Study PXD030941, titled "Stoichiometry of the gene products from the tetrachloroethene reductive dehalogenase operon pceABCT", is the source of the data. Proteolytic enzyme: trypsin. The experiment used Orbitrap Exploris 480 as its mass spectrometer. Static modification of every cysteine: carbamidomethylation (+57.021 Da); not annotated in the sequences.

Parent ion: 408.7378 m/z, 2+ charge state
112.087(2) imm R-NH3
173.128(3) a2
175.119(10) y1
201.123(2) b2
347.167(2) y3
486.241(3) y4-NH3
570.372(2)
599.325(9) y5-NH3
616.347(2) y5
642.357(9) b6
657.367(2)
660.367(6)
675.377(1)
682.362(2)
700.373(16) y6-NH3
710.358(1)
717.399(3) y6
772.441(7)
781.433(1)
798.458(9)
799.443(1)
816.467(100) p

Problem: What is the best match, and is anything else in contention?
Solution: VTLRGDR
Reliability: 99%